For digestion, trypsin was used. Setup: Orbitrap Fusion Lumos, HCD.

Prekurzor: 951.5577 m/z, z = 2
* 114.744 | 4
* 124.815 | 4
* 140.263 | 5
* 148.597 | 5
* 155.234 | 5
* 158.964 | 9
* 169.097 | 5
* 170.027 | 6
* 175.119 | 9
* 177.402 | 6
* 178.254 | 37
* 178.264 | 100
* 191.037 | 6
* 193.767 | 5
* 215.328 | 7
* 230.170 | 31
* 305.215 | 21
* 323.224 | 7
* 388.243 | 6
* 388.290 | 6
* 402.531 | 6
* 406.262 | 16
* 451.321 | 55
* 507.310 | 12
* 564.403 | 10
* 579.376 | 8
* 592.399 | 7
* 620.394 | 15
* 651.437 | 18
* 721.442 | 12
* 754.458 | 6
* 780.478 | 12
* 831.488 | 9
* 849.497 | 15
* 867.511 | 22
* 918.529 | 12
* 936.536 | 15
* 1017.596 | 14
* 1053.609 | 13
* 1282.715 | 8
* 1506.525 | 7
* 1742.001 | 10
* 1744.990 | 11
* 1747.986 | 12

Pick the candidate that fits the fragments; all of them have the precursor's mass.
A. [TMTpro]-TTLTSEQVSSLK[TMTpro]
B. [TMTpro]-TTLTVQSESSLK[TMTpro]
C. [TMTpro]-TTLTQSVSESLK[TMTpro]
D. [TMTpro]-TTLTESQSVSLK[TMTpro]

Choose C, [TMTpro]-TTLTQSVSESLK[TMTpro].

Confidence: near certain
Assignments:
- intact tag, 305.215
- b1, 406.262
- y1, 451.321
- b2, 507.310
- y2, 564.403
- a3, 592.399
- b3, 620.394
- y3, 651.437
- b4, 721.442
- y4, 780.478
- b5-H2O, 831.488
- b5, 849.497
- y5, 867.511
- b6-H2O, 918.529
- b6, 936.536
- b7-H2O, 1017.596
- y7, 1053.609
- y9, 1282.715